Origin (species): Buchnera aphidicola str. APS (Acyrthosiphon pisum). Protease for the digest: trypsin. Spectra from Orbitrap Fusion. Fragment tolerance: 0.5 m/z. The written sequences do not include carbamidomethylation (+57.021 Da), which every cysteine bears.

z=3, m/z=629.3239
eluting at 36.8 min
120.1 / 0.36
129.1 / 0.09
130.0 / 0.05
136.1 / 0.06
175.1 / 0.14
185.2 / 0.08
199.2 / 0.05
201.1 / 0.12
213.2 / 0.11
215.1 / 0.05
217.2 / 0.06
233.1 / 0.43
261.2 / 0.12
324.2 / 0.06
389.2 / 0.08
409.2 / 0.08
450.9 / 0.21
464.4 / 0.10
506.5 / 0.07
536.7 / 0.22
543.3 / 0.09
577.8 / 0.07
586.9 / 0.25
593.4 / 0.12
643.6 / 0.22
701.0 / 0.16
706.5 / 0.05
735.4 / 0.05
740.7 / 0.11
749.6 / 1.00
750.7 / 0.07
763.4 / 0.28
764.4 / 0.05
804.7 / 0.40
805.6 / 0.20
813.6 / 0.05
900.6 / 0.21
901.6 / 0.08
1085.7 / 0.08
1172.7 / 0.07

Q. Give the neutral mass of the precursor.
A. 1884.950 Da, i.e. (m/z − 1.00728) × 3.

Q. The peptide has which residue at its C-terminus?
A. Arginine, symbol R.

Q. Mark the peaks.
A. y1 175.1 | y4 464.4 | y5 593.4 | y6 706.5 | y7 763.4 | y8 900.6 | y8++ 450.9 | y10 1085.7 | y10++ 543.3 | y11 1172.7 | y11++ 586.9 | y12++ 643.6 | y13++ 701.0 | y14++ 749.6 | y15++ 813.6 | b2 261.2 | b3 389.2 | y11-H2O++ 577.8 | y15-H2O++ 804.7 | a2 233.1 | immonium F 120.1 | y7 isotope 764.4 | y8 isotope 901.6

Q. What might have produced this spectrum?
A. FIQPDLSGQHGLEAAFR - secure

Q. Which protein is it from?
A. DNA-directed RNA polymerase subunit beta (rpoB, P57146), residues 38 to 54.

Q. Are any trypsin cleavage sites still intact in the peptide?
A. Zero missed sites.

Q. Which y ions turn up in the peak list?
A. y1, y4, y5, y6, y7, y8, y10, y11, y12, y13, y14 and y15.

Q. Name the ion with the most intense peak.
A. The ion observed at m/z 749.6 is y14++. It represents the last 14 residues (PDLSGQHGLEAAFR), charge 2+.